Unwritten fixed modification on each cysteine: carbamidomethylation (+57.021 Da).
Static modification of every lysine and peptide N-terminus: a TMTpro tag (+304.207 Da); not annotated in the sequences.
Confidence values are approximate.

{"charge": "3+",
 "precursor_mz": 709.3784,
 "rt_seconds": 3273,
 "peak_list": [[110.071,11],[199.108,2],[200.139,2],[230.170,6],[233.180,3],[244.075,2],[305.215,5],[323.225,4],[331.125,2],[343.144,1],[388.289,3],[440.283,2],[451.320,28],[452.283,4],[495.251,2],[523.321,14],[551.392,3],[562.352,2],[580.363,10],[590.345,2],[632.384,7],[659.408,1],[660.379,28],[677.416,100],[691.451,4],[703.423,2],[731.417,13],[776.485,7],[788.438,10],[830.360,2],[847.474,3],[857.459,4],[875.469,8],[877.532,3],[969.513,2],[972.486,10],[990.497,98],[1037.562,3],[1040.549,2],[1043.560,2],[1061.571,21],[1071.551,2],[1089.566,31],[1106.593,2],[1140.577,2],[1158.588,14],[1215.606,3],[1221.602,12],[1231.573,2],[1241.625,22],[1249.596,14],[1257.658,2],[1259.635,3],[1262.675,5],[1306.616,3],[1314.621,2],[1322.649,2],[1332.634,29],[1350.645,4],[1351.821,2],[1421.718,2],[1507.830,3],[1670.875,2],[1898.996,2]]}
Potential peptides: {"FAHAGSDVCTVPEK": "99%"}
Mods: only the fixed ones | Formula: C81[13C]14H150N20[15N]4O28S | Monoisotopic mass: 2125.1123 Da | Error: +0.5 ppm | Intensity explained: 81% | Cleavages seen: 13 of 13 | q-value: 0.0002 | Protein's organism: Rattus norvegicus
Annotation:
451.320 → y1+
580.363 → y2+
677.416 → y3+
776.485 → y4+
877.532 → y5+
1037.562 → y6+
452.283 → b1+
523.321 → b2+
660.379 → b3+
731.417 → b4+
788.438 → b5+
875.469 → b6+
990.497 → b7+
1089.566 → b8+
1249.596 → b9+
1350.645 → b10+
562.352 → y2-H2O+
659.408 → y3-H2O+
857.459 → b6-H2O+
972.486 → b7-H2O+
1071.551 → b8-H2O+
1332.634 → b10-H2O+
632.384 → a3+
703.423 → a4+
847.474 → a6+
1061.571 → a8+
1221.602 → a9+
1322.649 → a10+
331.125 → internal-AGSD
110.071 → H immonium
305.215 → intact tag

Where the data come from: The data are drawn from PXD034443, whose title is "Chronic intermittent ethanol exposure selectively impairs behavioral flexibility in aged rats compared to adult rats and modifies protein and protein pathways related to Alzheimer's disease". This one is from Rattus norvegicus. Experimental condition: material: hippocampus; time: young adult (8 weeks old at start); tmt mix: ethanol gavage and water gavage rats; fraction: 2. The proteins were cleaved with trypsin. Spectra were acquired on Q Exactive HF.